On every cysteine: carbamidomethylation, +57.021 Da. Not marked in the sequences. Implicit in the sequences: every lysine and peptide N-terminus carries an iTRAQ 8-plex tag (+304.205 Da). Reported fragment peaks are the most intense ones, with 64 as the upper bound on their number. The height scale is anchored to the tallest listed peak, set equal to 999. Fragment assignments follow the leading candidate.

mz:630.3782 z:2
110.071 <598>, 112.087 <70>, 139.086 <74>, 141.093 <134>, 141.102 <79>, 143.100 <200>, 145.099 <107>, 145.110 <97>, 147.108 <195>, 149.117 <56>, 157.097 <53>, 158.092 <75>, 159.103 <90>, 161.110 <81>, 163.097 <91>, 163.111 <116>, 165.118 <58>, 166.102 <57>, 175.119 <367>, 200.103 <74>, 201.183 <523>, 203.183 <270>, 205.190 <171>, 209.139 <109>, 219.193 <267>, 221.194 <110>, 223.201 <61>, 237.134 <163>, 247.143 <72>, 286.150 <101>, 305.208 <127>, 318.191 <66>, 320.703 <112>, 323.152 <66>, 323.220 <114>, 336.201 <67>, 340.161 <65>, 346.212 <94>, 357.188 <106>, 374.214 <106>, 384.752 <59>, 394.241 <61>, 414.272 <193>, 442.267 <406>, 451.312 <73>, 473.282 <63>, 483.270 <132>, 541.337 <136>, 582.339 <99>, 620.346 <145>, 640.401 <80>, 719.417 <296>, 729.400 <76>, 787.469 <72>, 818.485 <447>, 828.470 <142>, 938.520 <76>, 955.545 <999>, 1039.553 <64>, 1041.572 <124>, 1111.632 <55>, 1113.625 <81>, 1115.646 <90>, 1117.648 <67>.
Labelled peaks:
mz,ion
175.119,y1 +R
374.214,y3 +AQ
473.282,y4 +V
620.346,y5 +F
719.417,y6 +V
818.485,y7 +V
442.267,b1 +H
541.337,b2 +V
640.401,b3 +V
787.469,b4 +F
394.241,b4 2+
158.092,y1-NH3
286.150,y2-NH3
357.188,y3-NH3
414.272,a1
346.212,internal VVF
110.071,immonium H
112.087,immonium R-NH3
Top candidate: HVVFVAQR
Match confidence: firm, 99%
Lower-ranked matches: none in contention
Mods: only the fixed ones
Monoisotopic mass: 1258.7453 Da
Share of listed intensity explained: 36%
Bond coverage: 6 of 7
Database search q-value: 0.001
Observed mass: 1258.742 Da
Order not shown by the fragments: A6-Q7

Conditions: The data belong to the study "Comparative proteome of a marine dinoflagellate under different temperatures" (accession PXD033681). In terms of species, the sample is from Prorocentrum donghaiense. Trizol protein extraction, reduction/alkylation, trypsin digestion, C18 desalting, iTRAQ 8-plex labelling, high-pH reversed-phase fractionation, nano-LC-MS/MS on a Q Exactive. The enzyme used for digestion was trypsin. The peptide ions were fragmented by HCD; the mass spectrometer was Q Exactive.